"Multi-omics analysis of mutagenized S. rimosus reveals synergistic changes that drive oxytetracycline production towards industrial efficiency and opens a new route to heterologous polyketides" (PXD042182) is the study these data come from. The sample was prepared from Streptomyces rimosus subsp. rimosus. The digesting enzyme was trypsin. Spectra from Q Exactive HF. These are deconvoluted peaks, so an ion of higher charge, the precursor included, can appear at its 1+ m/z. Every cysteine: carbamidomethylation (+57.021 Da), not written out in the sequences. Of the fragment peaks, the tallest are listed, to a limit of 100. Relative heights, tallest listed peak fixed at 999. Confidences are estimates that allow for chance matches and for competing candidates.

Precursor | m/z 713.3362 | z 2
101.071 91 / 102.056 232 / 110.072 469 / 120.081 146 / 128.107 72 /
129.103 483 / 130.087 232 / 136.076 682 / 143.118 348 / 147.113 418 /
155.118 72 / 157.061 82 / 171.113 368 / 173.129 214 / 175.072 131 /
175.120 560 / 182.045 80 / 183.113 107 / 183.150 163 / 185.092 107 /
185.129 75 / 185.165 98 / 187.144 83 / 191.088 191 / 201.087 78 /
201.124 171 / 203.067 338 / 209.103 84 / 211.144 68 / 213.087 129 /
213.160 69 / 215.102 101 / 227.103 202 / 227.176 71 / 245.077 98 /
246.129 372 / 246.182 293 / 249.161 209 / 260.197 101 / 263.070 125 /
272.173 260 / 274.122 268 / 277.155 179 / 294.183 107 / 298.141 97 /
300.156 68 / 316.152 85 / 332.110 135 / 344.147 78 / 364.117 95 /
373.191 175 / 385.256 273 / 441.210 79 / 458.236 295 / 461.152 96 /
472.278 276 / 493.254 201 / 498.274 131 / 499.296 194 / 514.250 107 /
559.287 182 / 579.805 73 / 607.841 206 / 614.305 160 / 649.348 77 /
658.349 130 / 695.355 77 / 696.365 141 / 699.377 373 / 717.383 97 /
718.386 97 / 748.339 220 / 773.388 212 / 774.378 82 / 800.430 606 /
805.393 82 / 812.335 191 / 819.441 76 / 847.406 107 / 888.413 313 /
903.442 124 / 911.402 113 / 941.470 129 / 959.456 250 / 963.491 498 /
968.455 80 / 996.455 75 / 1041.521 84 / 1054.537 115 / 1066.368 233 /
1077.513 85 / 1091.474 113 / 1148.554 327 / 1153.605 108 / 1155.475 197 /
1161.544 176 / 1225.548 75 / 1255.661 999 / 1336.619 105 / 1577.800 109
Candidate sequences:
* VTDM(+15.99)YTAENPLR	secure
Chemical formula: C60H96N16O22S
Monoisotopic mass: 1424.6606 Da
Mass error: -1.9 ppm
Backbone bonds with an ion: 8 of 11
Source protein: Glucose-6-phosphate dehydrogenase subunit (SRIMR7_31465, A0ABY3Z8Q1)
Residues: 148-159
Protein's organism: Streptomyces rimosus
Stretches of unproven order: V1-T2, A7-E8, P10-L11
Matched peaks: 102.056 is Imm-E, 136.076 is Imm-Y, 173.129 is a2, 175.120 is y1, 183.113 is b2-H2O, 201.124 is b2, 298.141 is b3-H2O, 316.152 is b3, 364.117 is int TDM(+15.99), 385.256 is y3, 499.296 is y4, 699.377 is y6, 800.430 is y7, 963.491 is y8, 1225.548 is y10